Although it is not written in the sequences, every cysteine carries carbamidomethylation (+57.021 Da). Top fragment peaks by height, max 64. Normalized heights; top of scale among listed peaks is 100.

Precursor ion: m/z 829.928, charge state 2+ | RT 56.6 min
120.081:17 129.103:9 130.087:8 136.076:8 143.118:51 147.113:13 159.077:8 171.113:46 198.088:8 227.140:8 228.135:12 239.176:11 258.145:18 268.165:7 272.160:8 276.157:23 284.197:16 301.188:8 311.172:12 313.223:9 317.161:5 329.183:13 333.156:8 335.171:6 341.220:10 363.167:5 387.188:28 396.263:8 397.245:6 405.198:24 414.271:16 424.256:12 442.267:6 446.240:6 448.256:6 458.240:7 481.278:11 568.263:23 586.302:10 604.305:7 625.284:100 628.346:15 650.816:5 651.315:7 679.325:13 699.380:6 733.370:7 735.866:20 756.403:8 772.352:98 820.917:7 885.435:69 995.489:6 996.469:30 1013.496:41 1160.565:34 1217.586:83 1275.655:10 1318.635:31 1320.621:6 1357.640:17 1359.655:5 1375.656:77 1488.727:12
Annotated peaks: 120.081 Imm-F, 129.103 y1-H2O+, 130.087 y1-NH3+, 136.076 Imm-Y, 143.118 a2+, 147.113 y1+, 159.077 int. GT, 171.113 b2+, 258.145 y2-H2O+, 272.160 int. LGT, 276.157 y2+, 284.197 b3+, 313.223 a4+, 329.183 int. LGTG, 333.156 int. GFQ, 341.220 b4+, 363.167 int. GTGF, 387.188 y3-H2O+, 405.198 y3+, 414.271 a5+, 424.256 b5-H2O+, 442.267 b5+, 446.240 int. GFQL, 481.278 b6-H2O+, 568.263 y4+, 625.284 y5+, 628.346 b7-H2O+, 650.816 y11-H2O++, 651.315 y11-H2O++ 13C, 679.325 y12-H2O++, 735.866 y13-H2O++, 756.403 b8-H2O+, 772.352 y6+, 820.917 prec-H2O++, 885.435 y7+, 995.489 y8-H2O+, 996.469 y8-NH3+, 1013.496 y8+, 1160.565 y9+, 1217.586 y10+, 1318.635 y11+, 1357.640 y12-H2O+, 1375.656 y12+, 1488.727 y13+
Suggested sequence: GLLGTGFQLFGYEEK
Assignment confidence: 0.99
Modified residues: none
Theoretical neutral mass: 1657.8352 Da
Protein: Probable arginine--tRNA ligase, mitochondrial (RARS2, Q5T160)
Taxon: Homo sapiens
Order not shown by the fragments: G1-L2

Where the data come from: The sample analysed here came from Homo sapiens. Precursor fragmentation: HCD.